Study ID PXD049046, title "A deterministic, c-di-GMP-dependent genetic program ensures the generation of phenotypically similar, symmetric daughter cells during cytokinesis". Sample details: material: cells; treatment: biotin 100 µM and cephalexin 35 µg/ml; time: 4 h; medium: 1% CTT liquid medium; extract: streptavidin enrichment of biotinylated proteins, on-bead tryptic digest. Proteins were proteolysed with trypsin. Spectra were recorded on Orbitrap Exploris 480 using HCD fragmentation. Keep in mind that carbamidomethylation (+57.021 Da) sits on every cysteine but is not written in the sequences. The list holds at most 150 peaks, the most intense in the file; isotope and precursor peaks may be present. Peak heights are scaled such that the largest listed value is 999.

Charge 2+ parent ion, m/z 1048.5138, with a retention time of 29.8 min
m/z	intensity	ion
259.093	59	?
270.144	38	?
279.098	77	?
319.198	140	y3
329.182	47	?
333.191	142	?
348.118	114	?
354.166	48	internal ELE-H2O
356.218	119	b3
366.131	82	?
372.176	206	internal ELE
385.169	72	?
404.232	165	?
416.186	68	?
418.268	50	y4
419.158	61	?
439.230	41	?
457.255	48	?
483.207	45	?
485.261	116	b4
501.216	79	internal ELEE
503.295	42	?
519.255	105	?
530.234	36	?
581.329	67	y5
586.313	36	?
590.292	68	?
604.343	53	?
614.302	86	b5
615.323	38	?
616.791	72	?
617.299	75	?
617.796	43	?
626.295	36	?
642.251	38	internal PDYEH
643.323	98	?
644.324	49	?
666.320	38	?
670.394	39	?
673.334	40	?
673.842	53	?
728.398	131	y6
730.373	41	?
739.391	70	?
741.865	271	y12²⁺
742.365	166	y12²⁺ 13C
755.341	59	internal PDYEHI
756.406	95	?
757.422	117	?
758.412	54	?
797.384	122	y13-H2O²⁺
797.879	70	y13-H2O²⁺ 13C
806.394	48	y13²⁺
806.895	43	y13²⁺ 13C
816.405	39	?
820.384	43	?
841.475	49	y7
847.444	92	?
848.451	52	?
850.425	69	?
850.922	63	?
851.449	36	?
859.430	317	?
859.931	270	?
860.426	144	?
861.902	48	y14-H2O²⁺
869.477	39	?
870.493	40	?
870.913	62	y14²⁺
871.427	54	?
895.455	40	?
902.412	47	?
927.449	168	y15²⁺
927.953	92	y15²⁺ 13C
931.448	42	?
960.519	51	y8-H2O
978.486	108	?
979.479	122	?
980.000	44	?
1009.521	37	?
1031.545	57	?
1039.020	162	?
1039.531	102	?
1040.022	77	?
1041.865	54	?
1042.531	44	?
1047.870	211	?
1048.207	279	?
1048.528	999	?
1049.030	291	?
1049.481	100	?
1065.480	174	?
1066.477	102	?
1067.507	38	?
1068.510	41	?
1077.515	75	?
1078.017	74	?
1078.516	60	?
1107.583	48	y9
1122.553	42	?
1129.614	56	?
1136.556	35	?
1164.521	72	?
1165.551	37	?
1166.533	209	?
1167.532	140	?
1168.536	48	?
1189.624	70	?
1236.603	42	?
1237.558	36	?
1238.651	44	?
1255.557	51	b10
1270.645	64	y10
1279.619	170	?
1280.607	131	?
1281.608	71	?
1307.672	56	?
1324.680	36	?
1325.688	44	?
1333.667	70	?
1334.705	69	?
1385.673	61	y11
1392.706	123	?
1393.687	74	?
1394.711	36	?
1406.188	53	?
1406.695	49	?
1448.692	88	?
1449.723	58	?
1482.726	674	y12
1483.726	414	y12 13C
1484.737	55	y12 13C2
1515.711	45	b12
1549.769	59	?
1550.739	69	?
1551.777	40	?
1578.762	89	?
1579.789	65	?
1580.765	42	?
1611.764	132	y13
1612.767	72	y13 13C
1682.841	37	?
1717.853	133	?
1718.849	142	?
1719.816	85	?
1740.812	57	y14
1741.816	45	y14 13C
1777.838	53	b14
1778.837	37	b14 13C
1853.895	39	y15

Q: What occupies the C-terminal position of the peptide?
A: That is lysine (K).

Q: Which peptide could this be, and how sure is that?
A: LELEEPDYEHIFYVTAK - near certain, 99%
Probably mixed in: ATQDIHGAHVMALLGDSVTTDHISPAGNIAK [z=3] - b6 666.320, y8 757.422, y13 1324.680, y17 1682.841